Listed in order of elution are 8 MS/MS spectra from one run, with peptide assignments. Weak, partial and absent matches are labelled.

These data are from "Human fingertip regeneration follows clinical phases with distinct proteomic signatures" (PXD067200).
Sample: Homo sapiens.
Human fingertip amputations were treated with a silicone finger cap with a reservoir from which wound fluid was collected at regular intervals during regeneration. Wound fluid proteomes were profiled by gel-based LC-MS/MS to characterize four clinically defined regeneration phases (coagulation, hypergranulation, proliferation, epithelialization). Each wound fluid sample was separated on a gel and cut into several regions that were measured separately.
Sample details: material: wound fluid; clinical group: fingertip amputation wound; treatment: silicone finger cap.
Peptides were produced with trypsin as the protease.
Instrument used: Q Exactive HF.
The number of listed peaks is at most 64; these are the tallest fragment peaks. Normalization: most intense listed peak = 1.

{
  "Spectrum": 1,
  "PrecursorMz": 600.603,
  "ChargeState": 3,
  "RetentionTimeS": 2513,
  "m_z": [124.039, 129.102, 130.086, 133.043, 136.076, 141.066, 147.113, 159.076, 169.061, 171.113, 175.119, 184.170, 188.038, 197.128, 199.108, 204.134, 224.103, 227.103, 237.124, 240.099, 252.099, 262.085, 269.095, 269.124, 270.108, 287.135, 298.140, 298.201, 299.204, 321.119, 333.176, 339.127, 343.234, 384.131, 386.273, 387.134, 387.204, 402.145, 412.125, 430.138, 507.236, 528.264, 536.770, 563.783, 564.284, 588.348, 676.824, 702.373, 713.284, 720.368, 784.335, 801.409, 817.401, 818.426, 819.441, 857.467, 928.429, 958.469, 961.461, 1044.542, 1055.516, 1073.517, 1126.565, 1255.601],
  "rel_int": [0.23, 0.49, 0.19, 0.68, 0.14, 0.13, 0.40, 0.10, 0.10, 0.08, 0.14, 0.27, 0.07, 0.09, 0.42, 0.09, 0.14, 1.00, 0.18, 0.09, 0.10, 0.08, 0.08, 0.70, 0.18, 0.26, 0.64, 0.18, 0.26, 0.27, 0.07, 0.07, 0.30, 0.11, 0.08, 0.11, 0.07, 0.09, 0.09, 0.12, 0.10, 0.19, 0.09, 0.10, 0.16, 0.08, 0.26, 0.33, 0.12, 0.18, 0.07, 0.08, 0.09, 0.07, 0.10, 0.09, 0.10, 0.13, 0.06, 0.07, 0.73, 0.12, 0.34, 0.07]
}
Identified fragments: 129.102 = y1-H2O+ | 130.086 = y1-NH3+ | 133.043 = Imm-C(cam) | 147.113 = y1+ | 159.076 = a2+ | 169.061 = b2-H2O+ | 270.108 = b3-H2O+ | 298.140 = PEA internal | 343.234 = y3+ | 387.134 = C[Carbamidomethyl]PE internal | 430.138 = b4-H2O+ | 528.264 = y9++ | 563.783 = y10++ | 676.824 = y12++ | 958.469 = y8+ | 1055.516 = y9+ | 1126.565 = y10+ | 1255.601 = y11+
Peptide matches:
* EGTC[Carbamidomethyl]PEAPTD[Dehydrated]EC[Carbamidomethyl]KPVK (unlikely, 20%)
* EGTC[Carbamidomethyl]PEAPT[Dehydrated]DEC[Carbamidomethyl]KPVK (unlikely, 10%)
* EGTC[Carbamidomethyl]PEAPTDE[Dehydrated]C[Carbamidomethyl]KPVK (unlikely, 5%)
These differ only in where the modification sits.

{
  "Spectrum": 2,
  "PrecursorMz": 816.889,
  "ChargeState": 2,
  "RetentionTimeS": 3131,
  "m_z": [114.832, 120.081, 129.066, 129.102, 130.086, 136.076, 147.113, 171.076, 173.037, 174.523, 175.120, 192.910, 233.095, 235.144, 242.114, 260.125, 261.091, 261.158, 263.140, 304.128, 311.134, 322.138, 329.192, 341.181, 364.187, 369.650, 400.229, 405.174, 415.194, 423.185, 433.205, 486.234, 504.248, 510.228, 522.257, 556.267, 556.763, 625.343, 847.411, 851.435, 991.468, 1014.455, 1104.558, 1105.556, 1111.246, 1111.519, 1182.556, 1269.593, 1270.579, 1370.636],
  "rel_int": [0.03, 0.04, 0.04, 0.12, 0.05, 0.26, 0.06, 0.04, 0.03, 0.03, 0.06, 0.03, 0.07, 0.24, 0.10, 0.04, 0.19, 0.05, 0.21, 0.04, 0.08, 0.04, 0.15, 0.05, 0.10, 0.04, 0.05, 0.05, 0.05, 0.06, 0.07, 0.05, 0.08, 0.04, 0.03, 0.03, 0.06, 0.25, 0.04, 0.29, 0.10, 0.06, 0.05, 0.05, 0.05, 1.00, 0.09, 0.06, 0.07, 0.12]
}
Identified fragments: 136.076 = Imm-Y | 175.120 = y1+ | 233.095 = PM[Dioxidation]-CO internal | 235.144 = a2+ | 242.114 = TSA-H2O internal | 260.125 = TSA internal | 261.091 = PM[Dioxidation] internal | 263.140 = b2+ | 329.192 = y3+ | 364.187 = b3+ | 400.229 = y4+ | 433.205 = b4-H2O+ | 504.248 = b5-H2O+ | 522.257 = b5+ | 556.267 = y10++ | 625.343 = y6+ | 851.435 = y8+ | 1014.455 = y9+ | 1111.519 = y10+ | 1182.556 = y11+ | 1269.593 = y12+ | 1370.636 = y13+
Peptide matches:
* YVTSAPM[Dioxidation]PEPQAPGR (probable, 90%)
Matched intensity: 71%
Backbone bonds with an ion: 10 of 14
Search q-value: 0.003

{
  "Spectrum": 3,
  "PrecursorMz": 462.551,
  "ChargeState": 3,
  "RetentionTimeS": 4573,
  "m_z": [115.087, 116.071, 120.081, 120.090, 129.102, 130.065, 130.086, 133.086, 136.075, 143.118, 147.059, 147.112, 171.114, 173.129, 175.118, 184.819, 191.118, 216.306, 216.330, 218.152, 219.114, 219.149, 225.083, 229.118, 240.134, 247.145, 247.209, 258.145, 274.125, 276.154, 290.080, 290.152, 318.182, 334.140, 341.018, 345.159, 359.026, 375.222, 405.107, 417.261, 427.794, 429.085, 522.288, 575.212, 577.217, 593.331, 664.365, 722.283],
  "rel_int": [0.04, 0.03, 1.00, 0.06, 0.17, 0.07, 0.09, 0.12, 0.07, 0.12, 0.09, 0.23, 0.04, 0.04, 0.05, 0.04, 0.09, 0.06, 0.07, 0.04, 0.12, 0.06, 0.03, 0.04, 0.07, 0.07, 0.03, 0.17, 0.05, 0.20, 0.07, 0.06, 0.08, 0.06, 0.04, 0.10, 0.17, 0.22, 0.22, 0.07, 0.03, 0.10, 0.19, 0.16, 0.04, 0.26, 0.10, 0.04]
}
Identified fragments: 120.081 = Imm-F | 129.102 = y1-H2O+ | 130.086 = y1-NH3+ | 147.112 = y1+ | 191.118 = FA-CO internal | 219.114 = FA internal | 219.149 = FV-CO internal | 229.118 = VE internal | 247.145 = FV internal | 258.145 = y2-H2O+ | 276.154 = y2+ | 318.182 = AFV internal | 334.140 = DFA internal | 345.159 = b3+ | 375.222 = y3+ | 522.288 = y4+ | 575.212 = b5+ | 593.331 = y5+ | 664.365 = y6+ | 722.283 = b6+
Peptide matches:
* [Carbamyl]-AVMDDFAAFVEK (probable, 85%)
Matched intensity: 64%
Backbone bonds with an ion: 8 of 11
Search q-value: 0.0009
Organism: Homo sapiens

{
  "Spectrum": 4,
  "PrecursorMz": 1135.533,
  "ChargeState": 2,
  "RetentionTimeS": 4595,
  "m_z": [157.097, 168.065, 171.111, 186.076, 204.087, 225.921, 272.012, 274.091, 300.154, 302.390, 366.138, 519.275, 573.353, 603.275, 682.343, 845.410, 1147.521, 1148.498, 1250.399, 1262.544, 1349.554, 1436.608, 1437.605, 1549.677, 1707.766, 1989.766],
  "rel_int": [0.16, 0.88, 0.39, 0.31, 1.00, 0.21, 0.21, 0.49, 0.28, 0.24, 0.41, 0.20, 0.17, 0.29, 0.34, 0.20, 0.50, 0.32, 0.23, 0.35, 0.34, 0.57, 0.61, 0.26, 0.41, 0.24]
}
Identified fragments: 171.111 = b2+ | 300.154 = b3+ | 519.275 = y5+ | 682.343 = y6+ | 845.410 = y7+ | 1147.521 = y11+ | 1262.544 = y12+ | 1436.608 = y14+ | 1437.605 = y14+ isotope | 1549.677 = y15+ | 1707.766 = y17+
Peptide matches:
* GLEYVSAISSN[Deamidated]GGSTYYADSVK via the M+1 peak (probable, 90%)
Matched intensity: 43%
Backbone bonds with an ion: 10 of 21

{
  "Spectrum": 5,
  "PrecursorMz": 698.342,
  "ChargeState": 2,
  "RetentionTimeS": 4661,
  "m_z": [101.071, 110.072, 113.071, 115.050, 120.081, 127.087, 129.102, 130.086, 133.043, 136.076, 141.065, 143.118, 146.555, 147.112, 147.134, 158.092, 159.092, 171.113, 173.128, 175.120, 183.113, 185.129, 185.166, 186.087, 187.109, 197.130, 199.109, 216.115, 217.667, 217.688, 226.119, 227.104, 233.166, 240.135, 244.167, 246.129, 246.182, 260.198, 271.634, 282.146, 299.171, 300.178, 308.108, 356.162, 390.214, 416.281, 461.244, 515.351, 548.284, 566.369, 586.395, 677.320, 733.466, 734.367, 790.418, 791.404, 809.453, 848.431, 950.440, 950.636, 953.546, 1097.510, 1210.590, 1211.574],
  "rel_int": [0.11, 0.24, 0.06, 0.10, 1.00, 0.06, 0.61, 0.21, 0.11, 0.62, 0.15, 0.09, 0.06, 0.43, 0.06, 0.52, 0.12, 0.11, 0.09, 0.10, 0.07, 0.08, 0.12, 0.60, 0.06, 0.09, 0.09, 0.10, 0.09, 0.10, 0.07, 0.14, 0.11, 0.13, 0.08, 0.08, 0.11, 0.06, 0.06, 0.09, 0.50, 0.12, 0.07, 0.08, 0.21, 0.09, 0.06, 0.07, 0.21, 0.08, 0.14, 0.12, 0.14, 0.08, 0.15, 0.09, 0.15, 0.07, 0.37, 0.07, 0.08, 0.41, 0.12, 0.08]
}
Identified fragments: nothing assigned
Peptide matches: unidentified

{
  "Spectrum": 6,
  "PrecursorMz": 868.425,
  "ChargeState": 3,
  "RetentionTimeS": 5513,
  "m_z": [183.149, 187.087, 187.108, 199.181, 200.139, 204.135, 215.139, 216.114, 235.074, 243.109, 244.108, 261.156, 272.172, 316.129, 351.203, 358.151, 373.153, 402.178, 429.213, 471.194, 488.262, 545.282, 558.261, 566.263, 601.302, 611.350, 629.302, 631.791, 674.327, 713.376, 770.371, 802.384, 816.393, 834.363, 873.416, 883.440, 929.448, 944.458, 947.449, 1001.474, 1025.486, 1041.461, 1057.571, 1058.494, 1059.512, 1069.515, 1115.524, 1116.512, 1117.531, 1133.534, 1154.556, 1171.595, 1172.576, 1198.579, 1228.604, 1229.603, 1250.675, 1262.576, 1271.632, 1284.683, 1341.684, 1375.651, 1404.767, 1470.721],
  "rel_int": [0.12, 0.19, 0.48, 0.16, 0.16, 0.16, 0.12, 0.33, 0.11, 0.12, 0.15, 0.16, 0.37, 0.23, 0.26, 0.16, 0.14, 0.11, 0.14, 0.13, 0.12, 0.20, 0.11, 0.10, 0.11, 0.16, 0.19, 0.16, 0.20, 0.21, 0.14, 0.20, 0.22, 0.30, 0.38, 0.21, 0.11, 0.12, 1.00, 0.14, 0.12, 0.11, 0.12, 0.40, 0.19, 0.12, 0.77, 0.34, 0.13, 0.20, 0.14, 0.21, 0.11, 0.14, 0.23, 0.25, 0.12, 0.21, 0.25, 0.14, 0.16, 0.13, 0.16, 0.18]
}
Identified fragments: 187.108 = y2-NH3+ | 204.135 = y2+ | 235.074 = b2+ | 243.109 = NQ internal | 316.129 = WE internal | 351.203 = y3+ | 429.213 = IWE internal | 545.282 = y4+ | 558.261 = y9++ | 631.791 = b11++ | 674.327 = y5+ | 770.371 = b8-CH4SO+ | 802.384 = y6+ | 834.363 = b8+ | 873.416 = y7+ | 929.448 = b9-H2O+ | 947.449 = b9+ | 1001.474 = y8+ | 1115.524 = y9+ | 1116.512 = b10-NH3+ | 1133.534 = b10+ | 1198.579 = b11-CH4SO+ | 1228.604 = y10+ | 1229.603 = y10+ isotope | 1262.576 = b11+ | 1341.684 = y11+ | 1375.651 = b12+ | 1470.721 = y12+
Peptide matches:
* SM[Oxidation]GGKEDLIWELLNQAQEH[Carbamidomethyl]FGK (possible, 45%)
* SM[Oxidation]GGKEDLIWELLNQAQE[Carbamidomethyl]HFGK (unlikely, 20%)
* SM[Oxidation]GGKEDLIWELLNQAQEHFGK[Carbamidomethyl] (unlikely, 10%)
These differ only in where the modification sits.

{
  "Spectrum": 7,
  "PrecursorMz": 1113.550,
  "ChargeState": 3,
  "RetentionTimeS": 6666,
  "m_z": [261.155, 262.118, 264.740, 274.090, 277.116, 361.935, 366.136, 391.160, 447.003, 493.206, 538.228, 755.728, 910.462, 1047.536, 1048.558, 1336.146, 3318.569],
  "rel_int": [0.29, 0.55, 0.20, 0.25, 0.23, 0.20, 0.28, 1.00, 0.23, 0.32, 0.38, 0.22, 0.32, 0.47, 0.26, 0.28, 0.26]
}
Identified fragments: 262.118 = b2+ | 277.116 = EF internal | 391.160 = b3+ | 538.228 = b4+ | 1047.536 = y8+
Peptide matches:
* FNEFIQNELQEASQELQQIHQYIM[Oxidation]ALR via the M+2 peak (possible, 50%)

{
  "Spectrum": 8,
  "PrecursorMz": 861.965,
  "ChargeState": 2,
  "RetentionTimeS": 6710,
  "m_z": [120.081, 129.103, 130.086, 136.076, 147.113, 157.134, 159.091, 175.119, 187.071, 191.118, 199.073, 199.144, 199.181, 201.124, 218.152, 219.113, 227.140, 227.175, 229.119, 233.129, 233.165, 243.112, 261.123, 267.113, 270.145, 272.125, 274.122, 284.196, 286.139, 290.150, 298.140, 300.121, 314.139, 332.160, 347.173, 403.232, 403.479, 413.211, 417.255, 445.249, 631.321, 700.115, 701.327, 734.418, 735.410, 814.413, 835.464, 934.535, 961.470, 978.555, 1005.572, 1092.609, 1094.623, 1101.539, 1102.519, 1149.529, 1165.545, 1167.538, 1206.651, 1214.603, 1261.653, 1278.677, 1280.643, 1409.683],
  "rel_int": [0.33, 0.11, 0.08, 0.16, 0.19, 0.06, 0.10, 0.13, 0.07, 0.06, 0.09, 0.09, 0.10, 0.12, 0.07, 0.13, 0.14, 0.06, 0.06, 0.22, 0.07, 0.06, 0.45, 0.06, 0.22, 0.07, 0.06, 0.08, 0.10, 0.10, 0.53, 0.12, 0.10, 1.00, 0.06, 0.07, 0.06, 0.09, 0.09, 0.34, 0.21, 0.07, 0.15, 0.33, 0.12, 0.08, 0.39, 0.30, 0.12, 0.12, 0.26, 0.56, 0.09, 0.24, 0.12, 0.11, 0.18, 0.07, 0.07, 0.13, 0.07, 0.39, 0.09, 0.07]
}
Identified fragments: 120.081 = Imm-F | 159.091 = Imm-W | 175.119 = y1+ | 191.118 = FA-CO internal | 201.124 = VT internal | 219.113 = FA internal | 233.129 = a2+ | 243.112 = b2-H2O+ | 261.123 = b2+ | 332.160 = b3+ | 445.249 = b4+ | 631.321 = b5+ | 734.418 = y6+ | 835.464 = y7+ | 934.535 = y8+ | 1005.572 = y9+ | 1092.609 = y10+ | 1261.653 = y11-NH3+ | 1278.677 = y11+
Peptide matches:
* [Acetyl]-AFALWSAVTPLTFTR (probable, 85%)
Matched intensity: 52%
Backbone bonds with an ion: 9 of 14
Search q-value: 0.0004
Organism: Homo sapiens